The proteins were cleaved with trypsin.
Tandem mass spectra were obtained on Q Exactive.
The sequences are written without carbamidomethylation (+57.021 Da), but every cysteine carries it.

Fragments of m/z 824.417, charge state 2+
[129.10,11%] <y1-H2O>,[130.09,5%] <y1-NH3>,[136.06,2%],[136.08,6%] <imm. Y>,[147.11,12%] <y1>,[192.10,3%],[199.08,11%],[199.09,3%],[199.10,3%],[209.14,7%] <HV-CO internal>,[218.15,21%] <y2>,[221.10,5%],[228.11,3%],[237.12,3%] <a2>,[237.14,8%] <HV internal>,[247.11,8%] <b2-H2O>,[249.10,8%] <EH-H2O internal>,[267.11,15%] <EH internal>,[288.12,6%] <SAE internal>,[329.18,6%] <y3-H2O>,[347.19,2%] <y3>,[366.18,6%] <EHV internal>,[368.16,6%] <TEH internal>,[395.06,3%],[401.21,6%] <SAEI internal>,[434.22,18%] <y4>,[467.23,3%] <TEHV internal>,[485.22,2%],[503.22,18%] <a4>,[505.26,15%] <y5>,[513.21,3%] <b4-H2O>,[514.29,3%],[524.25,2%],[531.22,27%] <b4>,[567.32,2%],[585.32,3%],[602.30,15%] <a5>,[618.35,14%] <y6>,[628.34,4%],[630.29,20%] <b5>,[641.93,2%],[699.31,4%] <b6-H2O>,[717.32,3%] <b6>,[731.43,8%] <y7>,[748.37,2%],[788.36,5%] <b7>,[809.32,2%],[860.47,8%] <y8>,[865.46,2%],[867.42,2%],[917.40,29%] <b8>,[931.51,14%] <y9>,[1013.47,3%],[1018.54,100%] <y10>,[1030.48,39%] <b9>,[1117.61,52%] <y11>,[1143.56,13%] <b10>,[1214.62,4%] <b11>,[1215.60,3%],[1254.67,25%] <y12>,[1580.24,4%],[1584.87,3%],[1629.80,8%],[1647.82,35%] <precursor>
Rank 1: YTEHVSAEILASEAK
Probability: 99%
Mods: none; Calculated mass: 1646.8152 Da; Explained intensity: 88%; Bond coverage: 12 of 14; Protein: NADPH-dependent glutamate synthase (sudA, A0A0B7GTF1); Residues: 5-19; Residues whose order the peaks leave open: Y1-E3